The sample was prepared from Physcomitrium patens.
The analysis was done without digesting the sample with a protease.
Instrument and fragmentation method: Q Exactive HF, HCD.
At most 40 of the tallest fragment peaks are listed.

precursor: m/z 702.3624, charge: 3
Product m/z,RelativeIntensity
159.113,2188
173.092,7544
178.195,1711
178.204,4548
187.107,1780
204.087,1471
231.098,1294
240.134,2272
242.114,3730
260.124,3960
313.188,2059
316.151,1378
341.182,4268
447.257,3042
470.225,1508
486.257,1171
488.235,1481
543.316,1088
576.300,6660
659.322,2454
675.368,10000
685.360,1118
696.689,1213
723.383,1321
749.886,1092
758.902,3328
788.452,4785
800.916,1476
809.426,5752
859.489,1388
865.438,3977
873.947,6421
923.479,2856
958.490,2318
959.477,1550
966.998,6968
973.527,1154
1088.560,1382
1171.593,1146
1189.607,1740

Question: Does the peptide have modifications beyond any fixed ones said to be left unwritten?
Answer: No modifications to list.

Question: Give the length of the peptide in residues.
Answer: It has 20 residues.

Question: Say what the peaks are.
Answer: SV-CO internal 159.11, b2 173.09, SV internal 187.11, ET internal 231.10, b3-H2O 242.11, b3 260.12, SVE internal 316.15, b4-H2O 341.18, y4 447.26, b5-H2O 470.23, b5 488.24, y5 576.30, b13++ 659.32, y6 675.37, prec-NH3+++ 696.69, y13++ 723.38, y14++ 758.90, y7 788.45, y15-NH3++ 800.92, y15++ 809.43, y8 859.49, y16-NH3++ 865.44, y16++ 873.95, y17++ 923.48, y18-NH3++ 958.49, y18++ 967.00, y9 973.53, y10 1088.56, y11-H2O 1171.59, y11 1189.61

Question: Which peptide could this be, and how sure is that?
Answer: TASVETAQKTDNALVEKSVN - secure

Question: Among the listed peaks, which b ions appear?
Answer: b2, b3, b5 and b13.